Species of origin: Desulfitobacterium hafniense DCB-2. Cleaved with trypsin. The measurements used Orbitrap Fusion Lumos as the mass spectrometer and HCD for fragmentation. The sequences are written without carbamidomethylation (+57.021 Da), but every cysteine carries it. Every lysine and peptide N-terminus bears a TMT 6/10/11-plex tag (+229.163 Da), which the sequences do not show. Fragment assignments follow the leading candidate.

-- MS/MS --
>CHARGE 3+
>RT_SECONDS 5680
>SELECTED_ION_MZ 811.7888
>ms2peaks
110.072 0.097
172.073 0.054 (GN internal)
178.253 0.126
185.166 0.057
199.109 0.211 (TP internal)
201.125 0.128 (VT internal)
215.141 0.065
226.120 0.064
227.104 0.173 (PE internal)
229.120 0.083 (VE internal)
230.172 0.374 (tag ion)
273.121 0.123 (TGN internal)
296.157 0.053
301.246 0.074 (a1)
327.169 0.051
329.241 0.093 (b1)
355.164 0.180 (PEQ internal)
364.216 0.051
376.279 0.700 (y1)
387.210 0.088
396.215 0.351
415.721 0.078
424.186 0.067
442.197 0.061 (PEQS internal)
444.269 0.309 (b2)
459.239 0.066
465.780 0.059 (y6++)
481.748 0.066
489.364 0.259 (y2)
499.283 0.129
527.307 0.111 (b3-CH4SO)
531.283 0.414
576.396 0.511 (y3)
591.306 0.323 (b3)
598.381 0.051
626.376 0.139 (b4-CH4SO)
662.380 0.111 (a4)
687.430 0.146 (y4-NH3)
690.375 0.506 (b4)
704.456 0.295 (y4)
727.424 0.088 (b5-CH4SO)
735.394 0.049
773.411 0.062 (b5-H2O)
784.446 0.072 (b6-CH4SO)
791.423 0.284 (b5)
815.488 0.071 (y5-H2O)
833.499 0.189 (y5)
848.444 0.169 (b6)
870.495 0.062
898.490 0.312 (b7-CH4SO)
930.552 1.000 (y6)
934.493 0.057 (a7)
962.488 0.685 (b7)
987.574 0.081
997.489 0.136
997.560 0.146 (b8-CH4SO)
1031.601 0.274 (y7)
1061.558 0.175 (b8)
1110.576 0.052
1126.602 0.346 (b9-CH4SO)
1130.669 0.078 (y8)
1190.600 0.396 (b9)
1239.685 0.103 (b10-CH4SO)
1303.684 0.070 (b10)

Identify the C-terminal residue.
K, lysine.

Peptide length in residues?
A total of 18 residues.

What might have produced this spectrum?
VDM(+15.99)VTGNVELVTPEQSIK - 99%